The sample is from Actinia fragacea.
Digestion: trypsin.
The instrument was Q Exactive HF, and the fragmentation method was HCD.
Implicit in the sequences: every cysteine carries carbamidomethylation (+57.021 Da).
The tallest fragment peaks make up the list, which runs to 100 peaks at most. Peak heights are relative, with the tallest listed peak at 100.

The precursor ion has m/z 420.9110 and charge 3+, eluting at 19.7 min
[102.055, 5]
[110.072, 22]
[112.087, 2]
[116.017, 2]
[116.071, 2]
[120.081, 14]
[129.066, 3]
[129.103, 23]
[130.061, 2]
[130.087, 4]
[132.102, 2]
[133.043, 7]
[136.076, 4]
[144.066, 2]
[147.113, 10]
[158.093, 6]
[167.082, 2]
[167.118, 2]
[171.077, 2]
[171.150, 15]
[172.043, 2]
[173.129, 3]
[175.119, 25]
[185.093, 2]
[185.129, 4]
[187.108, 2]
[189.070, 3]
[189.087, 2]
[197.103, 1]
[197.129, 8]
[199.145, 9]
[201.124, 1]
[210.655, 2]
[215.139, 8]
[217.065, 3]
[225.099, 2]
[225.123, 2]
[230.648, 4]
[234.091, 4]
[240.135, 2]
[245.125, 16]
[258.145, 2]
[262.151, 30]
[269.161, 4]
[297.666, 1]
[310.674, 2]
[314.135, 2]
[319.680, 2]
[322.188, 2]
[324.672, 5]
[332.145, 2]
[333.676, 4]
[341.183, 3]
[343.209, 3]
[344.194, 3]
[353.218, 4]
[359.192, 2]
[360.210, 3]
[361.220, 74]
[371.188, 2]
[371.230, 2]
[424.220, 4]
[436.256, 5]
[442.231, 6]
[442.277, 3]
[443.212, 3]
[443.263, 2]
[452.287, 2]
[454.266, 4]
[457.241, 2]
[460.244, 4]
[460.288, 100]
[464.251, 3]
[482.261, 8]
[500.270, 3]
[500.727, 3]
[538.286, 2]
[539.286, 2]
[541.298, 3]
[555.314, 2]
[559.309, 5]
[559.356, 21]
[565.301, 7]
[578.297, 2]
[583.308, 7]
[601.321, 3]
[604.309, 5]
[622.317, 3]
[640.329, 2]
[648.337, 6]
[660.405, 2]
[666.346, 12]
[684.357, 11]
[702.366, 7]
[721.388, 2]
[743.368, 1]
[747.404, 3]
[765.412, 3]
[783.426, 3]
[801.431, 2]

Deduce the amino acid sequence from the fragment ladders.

Charge 3+ and m/z 420.9110 put the neutral mass of the precursor at 1259.711 Da.

y-ion series, C-terminus onward, starting at 19.018 (water plus a proton):
y1 175.119: +156.101 = R
y2 262.151: +87.032 = S
y3 361.220: +99.069 = V
y4 460.288: +99.068 = V
y5 559.356: +99.068 = V
y6 660.405: +101.049 = T
Step from the final y ion to the whole peptide (MH+): 600.31 = a stretch of undetermined residues

We read the b series from the N-terminus, starting from a proton (1.007):
b(n) 371.230: +370.223 = a stretch of undetermined residues
b(n) 500.270: +129.040 = E
b(n) 601.321: +101.051 = T
b(n) 702.366: +101.045 = T
b(n) 801.431: +99.065 = V

The steps fix [370.223 Da]ETTVVVSR, where a mass stands for residues that they leave open.

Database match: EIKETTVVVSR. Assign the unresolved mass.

- EIK: calculated 370.222, observed 370.223
The whole peptide comes to 1259.709 Da, against 1259.711 measured.

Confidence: 99%
Marked peaks: 175.119 y1 | 262.151 y2 | 361.220 y3 | 460.288 y4 | 230.648 y4++ | 559.356 y5 | 660.405 y6 | 371.230 b3 | 500.270 b4 | 601.321 b5 | 702.366 b6 | 801.431 b7 | 158.093 y1-NH3 | 245.125 y2-NH3 | 343.209 y3-H2O | 344.194 y3-NH3 | 442.277 y4-H2O | 443.263 y4-NH3 | 225.123 b2-H2O | 353.218 b3-H2O | 482.261 b4-H2O | 583.308 b5-H2O | 684.357 b6-H2O | 783.426 b7-H2O | 102.055 a1 | 215.139 a2 | 171.150 internal VV-CO | 173.129 internal TV-CO | 187.108 internal VS | 199.145 internal VV | 201.124 internal TV | 240.135 internal KE-H2O | 258.145 internal KE | 314.135 internal ETT-H2O | 332.145 internal ETT | 341.183 internal KET-H2O | 359.192 internal KET | 460.244 internal KETT | 112.087 immonium R-NH3